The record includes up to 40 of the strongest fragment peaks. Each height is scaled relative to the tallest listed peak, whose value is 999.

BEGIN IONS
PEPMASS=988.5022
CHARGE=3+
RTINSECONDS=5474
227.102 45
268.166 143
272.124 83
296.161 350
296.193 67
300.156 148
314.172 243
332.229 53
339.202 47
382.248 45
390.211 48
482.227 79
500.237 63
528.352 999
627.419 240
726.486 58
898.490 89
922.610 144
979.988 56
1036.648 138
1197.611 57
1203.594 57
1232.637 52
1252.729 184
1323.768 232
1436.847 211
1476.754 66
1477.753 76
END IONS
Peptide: EALADAGYSEDEYLLATDNPVVVPVGKK
Assignment confidence: 90%
Molecular formula: C132H207N31O46
Monoisotopic mass: 2962.4811 Da
Backbone bonds with an ion: 11 of 27
Order not shown by the fragments: E1-L3, A4-D5, A6-L14, T17-D18, P20-V21, P24-V25, G26-K28
Interpreted peaks: y3 332.23, y5 528.35, y6 627.42, y7 726.49, y9 922.61, y10 1036.65, y12 1252.73, y13 1323.77, y14 1436.85, y23^2 1232.64, b3 314.17, b5 500.24, b3-H2O 296.16, b5-H2O 482.23, int LAD 300.16, int PVGK 382.25

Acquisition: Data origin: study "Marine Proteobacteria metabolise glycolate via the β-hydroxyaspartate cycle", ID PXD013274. This one is from Paracoccus denitrificans PD1222. The sample: strain: PD1222; material: cells; time: mid-exponential phase; extract: SDS lysate, tryptic peptides (SP3). The protein sample was treated with trypsin for digestion. Tandem mass spectra were obtained on Q Exactive.